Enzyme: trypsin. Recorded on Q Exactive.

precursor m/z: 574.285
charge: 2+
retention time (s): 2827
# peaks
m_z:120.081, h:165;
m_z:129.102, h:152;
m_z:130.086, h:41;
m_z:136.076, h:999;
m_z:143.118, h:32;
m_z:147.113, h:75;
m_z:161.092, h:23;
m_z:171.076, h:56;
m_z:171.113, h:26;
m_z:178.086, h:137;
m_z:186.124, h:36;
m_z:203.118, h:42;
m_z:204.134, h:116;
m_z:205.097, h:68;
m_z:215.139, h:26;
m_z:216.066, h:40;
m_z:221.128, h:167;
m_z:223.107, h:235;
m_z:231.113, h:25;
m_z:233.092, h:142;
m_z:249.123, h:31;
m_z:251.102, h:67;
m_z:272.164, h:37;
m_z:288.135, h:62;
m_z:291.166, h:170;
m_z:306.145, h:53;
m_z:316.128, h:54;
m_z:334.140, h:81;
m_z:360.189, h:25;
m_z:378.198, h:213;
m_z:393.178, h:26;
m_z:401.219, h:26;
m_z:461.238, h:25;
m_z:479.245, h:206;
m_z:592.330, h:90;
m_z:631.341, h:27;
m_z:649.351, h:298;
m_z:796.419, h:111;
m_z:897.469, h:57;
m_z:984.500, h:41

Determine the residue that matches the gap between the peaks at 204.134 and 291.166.
Gap 87.032: serine (S), residue mass 87.032.

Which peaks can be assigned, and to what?
  147.113 y1 +K
  204.134 y2 +G
  291.166 y3 +S
  378.198 y4 +S
  479.245 y5 +T
  592.330 y6 +L
  649.351 y7 +G
  796.419 y8 +F
  897.469 y9 +T
  984.500 y10 +S
  251.102 b2 +YS
  129.102 y1-H2O
  130.086 y1-NH3
  186.124 y2-H2O
  360.189 y4-H2O
  461.238 y5-H2O
  631.341 y7-H2O
  233.092 b2-H2O
  334.140 b3-H2O
  223.107 a2
  143.118 GL-CO internal
  171.113 GL internal
  205.097 FG internal
  215.139 LT internal
  221.128 TF-CO internal
  231.113 TF-H2O internal
  249.123 TF internal
  288.135 TFG-H2O internal
  306.145 TFG internal
  393.178 STFG internal
  120.081 immonium F
  136.076 immonium Y

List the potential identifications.
YSTFGLTSSGK
Conf.: firm, 99%